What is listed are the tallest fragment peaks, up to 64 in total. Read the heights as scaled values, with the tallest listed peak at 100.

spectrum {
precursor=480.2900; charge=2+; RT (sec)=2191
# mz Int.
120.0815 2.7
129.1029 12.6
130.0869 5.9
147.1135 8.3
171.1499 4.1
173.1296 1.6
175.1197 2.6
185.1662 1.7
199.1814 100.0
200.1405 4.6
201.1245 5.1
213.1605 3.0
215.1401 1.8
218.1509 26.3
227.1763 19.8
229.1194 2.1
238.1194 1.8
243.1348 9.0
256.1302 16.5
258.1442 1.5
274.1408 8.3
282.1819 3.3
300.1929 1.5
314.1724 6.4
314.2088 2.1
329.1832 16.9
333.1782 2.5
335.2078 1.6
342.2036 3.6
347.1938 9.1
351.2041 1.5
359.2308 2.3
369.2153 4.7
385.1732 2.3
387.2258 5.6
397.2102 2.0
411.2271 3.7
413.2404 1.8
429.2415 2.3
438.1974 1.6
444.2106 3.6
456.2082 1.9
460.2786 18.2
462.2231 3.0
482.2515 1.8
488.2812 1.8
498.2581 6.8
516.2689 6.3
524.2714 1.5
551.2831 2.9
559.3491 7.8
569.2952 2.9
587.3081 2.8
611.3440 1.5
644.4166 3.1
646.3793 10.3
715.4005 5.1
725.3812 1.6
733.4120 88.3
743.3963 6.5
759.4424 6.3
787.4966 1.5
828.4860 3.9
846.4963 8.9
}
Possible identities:
- LLSSVLEAK (0.90)
Intensity explained: 81% | Protein: TNF receptor-associated factor 2 (TRAF2, Q12933) | Protein's organism: Homo sapiens | Neutral mass: 958.565 Da | Order not shown by the fragments: none
Ion assignments: 147.1135 -> y1 | 218.1509 -> y2 | 347.1938 -> y3 | 460.2786 -> y4 | 559.3491 -> y5 | 646.3793 -> y6 | 733.4120 -> y7 | 846.4963 -> y8 | 227.1763 -> b2 | 314.2088 -> b3 | 129.1029 -> y1-H2O | 130.0869 -> y1-NH3 | 200.1405 -> y2-H2O | 201.1245 -> y2-NH3 | 329.1832 -> y3-H2O | 715.4005 -> y7-H2O | 828.4860 -> y8-H2O | 199.1814 -> a2 | 185.1662 -> internal-VL-CO | 213.1605 -> internal-VL | 215.1401 -> internal-LE-CO | 243.1348 -> internal-LE | 256.1302 -> internal-SSV-H2O | 274.1408 -> internal-SSV | 282.1819 -> internal-SVL-H2O | 300.1929 -> internal-SVL | 314.1724 -> internal-LEA | 342.2036 -> internal-VLE | 387.2258 -> internal-LSSV | 413.2404 -> internal-VLEA

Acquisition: The origin of the sample is Homo sapiens. Fragmentation by HCD.